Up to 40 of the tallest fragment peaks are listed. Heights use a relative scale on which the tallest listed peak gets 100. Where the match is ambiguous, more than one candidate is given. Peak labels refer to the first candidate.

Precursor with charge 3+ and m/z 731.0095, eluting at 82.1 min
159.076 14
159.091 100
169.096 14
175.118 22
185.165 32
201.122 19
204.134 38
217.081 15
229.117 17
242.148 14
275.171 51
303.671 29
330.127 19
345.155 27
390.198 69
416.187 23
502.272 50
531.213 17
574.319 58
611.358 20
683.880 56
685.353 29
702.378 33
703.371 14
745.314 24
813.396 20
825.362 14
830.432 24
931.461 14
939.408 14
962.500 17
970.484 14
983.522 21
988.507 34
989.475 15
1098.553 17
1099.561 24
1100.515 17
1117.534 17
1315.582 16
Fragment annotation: 159.076 = b2 | 159.091 = Imm-W | 201.122 = internal LS | 204.134 = y2 | 217.081 = internal SE | 229.117 = internal DL | 275.171 = y3 | 330.127 = internal DVD | 345.155 = b3 | 390.198 = y4 | 416.187 = b4 | 531.213 = b5 | 574.319 = y6 | 685.353 = y7-17 | 702.378 = y7 | 745.314 = b7 | 830.432 = y8 | 970.484 = y10-18 | 988.507 = y10 | 1100.515 = y11-17 | 1117.534 = y11
Ranked matches:
1) TGWADVDLSEEGTQQAIDAGK (0.99)
Theoretical neutral mass: 2190.0077 Da | Error: -0.5 ppm | Share of listed intensity explained: 61% | Protein's organism: Streptococcus mutans | Observed mass: 2190.007 Da | Peptide ends: one end was not made by the enzyme | Order taken from the database: T1-G2, V6-D7, L8-E10, G12-T13, A16-I17, G20-K21

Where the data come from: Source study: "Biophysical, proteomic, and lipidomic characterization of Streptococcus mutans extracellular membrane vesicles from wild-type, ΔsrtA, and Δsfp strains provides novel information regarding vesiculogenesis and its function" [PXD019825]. The biological material was derived from Streptococcus mutans serotype C. Experimental condition: material: cytoplasmic membrane; medium: Terleckyj defined medium; genotype: wild type. The enzyme used for digestion was trypsin. MS used: Q Exactive HF.